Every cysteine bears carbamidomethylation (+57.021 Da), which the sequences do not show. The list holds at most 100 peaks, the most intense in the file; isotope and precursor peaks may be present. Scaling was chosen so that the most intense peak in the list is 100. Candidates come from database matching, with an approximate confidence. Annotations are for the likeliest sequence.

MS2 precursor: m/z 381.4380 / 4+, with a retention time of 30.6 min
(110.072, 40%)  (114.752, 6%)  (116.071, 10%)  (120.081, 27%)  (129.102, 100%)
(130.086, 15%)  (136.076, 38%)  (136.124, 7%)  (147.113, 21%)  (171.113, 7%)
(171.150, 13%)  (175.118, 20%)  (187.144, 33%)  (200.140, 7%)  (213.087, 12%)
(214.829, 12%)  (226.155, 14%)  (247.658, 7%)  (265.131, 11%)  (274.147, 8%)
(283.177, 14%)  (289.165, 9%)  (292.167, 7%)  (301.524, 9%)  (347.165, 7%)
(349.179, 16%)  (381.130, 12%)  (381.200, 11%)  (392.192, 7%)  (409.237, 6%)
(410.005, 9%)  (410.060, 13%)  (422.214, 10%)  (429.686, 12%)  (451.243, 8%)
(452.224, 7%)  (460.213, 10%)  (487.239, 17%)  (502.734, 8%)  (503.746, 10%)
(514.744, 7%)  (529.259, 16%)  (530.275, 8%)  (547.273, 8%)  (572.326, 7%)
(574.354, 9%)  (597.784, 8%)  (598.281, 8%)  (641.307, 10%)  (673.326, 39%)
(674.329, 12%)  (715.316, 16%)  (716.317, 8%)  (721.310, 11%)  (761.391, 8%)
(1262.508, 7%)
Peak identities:
  147.11 y1
  392.19 y3
  529.26 y4
  265.13 y4^2+
  715.32 y6
  422.21 y7^2+
  503.75 y8^2+
  597.78 y10^2+
  129.10 y1-H2O
  130.09 y1-NH3
  452.22 internal KDAH
  110.07 H immonium
  136.08 Y immonium
  598.28 y10^2+ 13C
  716.32 y6 13C
Proposed sequence: GGTISTYKDAHNMK, probability 0.99
Mods: none; Formula: C64H103N19O22S; Calculated monoisotopic mass: 1521.7246 Da; Precursor error: -1.1 ppm; Backbone bonds with an ion: 7 of 13; Neutral mass: 1521.723 Da; Residues the ladder does not order: G1-I4, S5-T6, D9-A10, N12-M13

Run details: Biological source: Dreissena rostriformis bugensis. Sample details: material: digestive gland. enzyme=trypsin. What were the spectra measured on? Q Exactive HF-X.